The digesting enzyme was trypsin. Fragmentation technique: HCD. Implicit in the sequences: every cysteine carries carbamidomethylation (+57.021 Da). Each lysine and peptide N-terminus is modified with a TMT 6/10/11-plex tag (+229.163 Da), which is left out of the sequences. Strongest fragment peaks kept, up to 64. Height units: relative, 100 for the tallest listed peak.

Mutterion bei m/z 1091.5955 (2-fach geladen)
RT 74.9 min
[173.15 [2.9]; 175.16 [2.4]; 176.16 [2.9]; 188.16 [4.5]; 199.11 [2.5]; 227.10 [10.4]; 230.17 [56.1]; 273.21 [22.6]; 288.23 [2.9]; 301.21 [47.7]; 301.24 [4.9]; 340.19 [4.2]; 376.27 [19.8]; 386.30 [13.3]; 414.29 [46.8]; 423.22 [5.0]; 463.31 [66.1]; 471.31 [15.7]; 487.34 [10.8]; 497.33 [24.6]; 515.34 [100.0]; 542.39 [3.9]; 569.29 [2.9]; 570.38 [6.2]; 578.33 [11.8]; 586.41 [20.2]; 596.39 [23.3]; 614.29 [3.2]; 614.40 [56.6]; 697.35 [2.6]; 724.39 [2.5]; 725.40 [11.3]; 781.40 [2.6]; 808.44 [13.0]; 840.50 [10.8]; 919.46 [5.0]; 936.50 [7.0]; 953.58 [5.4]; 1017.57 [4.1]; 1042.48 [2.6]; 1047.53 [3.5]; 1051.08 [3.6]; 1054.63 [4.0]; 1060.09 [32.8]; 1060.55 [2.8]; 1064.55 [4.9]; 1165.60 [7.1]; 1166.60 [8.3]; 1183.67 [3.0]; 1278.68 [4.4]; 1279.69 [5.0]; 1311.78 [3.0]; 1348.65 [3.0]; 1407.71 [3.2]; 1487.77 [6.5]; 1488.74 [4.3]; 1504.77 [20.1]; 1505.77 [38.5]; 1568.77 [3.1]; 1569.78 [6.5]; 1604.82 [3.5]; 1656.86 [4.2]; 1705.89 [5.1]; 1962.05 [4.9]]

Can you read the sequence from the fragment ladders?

The precursor has m/z 1091.5955 and charge 2+, which gives a neutral mass of 2181.176 Da.

Here is the y series, read from the C-terminus and starting from water plus a proton (19.018):
y1 376.27: +357.25 = K(+229.16)
y2 463.31: +87.04 = S
y3 578.33: +115.02 = D
y4 725.40: +147.07 = F
y ion 1568.77: +843.37 = an unread stretch
Spacing between the final y ion and MH+: 613.41 = an unread stretch

Stepping through the b ions from the N-terminus, beginning from a proton (1.007):
b1 301.21: +300.20 = A with the terminal +229.16
b2 414.29: +113.08 = L/I
b3 515.34: +101.05 = T
b4 614.40: +99.06 = V
b6 840.50: +226.10 = a gap that fits E + P (order open)
b7 953.58: +113.08 = L/I
b8 1054.63: +101.05 = T

Joining the ladders at b 1054.63 and y 725.40: 403.16 = an unread stretch

Together the steps give ALTV<gap 226.10>LT<gap 403.16>FDSK, with each open stretch written as its mass. Leu and Ile weigh the same, so both are written L.

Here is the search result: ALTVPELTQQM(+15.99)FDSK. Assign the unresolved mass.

PE weighs 226.095, for the gap of 226.10.
QQM(+15.99) weighs 403.153, for the gap of 403.16.
Whole peptide: calculated 2181.176 Da, measured 2181.176.

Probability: 99%
Peak annotations:
515.34	b3
463.31	y2
614.40	b4
230.17	cleaved tag
301.21	b1
414.29	b2
497.33	b3-H2O
596.39	b4-H2O
273.21	a1
586.41	a4
1504.77	y11-CH4SO
376.27	y1
386.30	a2
808.44	y5-CH4SO
578.33	y3
725.40	y4
487.34	a3
840.50	b6
227.10	int. PE
1165.60	y8-CH4SO
936.50	y6-CH4SO
953.58	b7
1064.55	y7-CH4SO
1278.68	y9-CH4SO
340.19	int. PEL
1054.63	b8
1568.77	y11
569.29	int. PELTQ
697.35	int. PELTQQ
199.11	int. PE-CO